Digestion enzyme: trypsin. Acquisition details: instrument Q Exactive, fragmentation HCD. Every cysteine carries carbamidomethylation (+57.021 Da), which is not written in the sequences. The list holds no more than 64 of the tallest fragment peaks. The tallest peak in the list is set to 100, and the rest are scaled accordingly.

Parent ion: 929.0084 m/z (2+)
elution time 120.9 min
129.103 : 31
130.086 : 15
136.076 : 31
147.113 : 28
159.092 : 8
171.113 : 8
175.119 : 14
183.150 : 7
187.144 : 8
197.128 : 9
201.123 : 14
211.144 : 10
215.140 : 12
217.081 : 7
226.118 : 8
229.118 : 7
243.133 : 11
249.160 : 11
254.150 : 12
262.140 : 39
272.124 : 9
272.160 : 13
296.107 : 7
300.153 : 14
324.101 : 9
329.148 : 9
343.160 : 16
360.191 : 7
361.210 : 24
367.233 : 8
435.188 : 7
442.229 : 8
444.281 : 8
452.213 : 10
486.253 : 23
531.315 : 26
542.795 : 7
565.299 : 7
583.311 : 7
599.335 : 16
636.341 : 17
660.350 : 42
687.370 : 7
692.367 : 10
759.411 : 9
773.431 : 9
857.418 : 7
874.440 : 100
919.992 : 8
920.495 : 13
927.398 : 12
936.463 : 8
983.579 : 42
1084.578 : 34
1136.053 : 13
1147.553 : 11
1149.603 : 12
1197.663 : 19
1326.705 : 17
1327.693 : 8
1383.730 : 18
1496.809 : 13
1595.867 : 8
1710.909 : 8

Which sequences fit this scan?
RFQIDVDPLIEGLVDK - firm

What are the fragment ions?
  129.103 y1-H2O
  130.086 y1-NH3
  147.113 y1
  171.113 int GL
  183.150 int PL-CO
  201.123 int ID-CO
  211.144 int PL
  215.140 int IE-CO
  229.118 int ID
  243.133 int IE
  262.140 y2
  300.153 int IEG
  361.210 y3
  486.253 b8++
  531.315 y5
  542.795 b9++
  599.335 b10++
  660.350 b5
  692.367 b12++
  759.411 b6
  773.431 y7
  857.418 b7-NH3
  874.440 b7
  920.495 precursor-NH3++
  983.579 y9
  1084.578 b9
  1197.663 b10
  1326.705 b11
  1383.730 b12
  1496.809 b13
  1595.867 b14
  1710.909 b15

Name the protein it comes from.
Uncharacterized protein (NEMVEDRAFT_v1g171940, A7SLQ1), residues 346 to 361.

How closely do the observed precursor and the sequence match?
Computed m/z 929.0095, giving -1.1 ppm error.

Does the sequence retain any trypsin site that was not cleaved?
The sequence shows 1: after R1.

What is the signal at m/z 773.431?
The peak at m/z 773.431 is the ion y7, which here means the last 7 residues (IEGLVDK), charge 1+.